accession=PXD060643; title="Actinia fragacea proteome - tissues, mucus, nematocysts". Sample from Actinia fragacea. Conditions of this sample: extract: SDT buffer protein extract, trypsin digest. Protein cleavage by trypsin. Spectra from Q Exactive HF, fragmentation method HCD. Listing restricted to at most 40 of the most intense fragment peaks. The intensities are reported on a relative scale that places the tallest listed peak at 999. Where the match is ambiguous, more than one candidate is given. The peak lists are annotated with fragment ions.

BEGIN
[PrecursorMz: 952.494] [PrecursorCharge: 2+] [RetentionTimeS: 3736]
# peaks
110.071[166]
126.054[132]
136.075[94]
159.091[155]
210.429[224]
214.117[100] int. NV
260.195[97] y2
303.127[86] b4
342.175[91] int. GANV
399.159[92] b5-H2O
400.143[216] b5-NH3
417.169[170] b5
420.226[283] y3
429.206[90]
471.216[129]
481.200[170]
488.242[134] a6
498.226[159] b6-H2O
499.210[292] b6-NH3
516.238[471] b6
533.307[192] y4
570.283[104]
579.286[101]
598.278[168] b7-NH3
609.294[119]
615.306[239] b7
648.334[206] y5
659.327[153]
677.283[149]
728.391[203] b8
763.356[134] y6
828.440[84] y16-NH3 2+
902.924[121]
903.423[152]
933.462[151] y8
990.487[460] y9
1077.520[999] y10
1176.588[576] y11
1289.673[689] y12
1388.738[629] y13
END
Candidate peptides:
  SSGANVVLVSGGIDDLC[Carbamidomethyl]LK, probability 0.99
Elemental formula: C80H138N22O29S | Monoisotopic mass: 1902.9721 Da | Intensity explained: 77% | Bonds covered: 13 of 18 | Measured neutral mass: 1902.973 Da